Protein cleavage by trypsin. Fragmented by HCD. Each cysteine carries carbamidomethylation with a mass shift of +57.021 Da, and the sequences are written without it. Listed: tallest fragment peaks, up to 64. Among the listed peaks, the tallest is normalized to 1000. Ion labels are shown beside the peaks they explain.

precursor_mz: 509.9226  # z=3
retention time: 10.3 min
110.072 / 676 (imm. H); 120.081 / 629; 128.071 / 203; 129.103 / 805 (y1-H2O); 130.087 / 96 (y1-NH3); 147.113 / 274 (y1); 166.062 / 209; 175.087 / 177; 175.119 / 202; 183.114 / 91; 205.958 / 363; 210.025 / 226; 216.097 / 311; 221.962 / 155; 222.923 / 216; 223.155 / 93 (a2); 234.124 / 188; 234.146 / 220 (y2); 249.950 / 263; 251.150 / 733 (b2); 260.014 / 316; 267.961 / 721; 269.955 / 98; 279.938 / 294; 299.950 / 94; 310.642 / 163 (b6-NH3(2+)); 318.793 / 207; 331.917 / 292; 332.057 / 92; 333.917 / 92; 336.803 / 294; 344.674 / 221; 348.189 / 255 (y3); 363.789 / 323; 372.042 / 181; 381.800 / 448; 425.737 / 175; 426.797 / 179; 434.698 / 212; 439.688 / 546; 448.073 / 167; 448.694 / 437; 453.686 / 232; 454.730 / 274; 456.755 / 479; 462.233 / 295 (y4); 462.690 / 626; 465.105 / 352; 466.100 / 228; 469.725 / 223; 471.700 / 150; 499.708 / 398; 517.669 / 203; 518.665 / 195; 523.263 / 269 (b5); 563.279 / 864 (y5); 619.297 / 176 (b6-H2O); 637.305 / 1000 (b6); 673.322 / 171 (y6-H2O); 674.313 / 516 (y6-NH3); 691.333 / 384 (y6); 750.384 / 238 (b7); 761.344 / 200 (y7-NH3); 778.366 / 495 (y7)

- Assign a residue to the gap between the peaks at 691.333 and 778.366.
  The spacing comes out at 87.033. That corresponds to serine (S), residue mass 87.032.

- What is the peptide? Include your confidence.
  {"LHSQGNLSQTNNSK": "99%"}

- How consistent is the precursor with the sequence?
  Theoretical m/z 509.9219; mass error +1.5 ppm.

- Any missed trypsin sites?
  Zero missed sites.

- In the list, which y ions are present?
  y1, y2, y3, y4, y5, y6 and y7.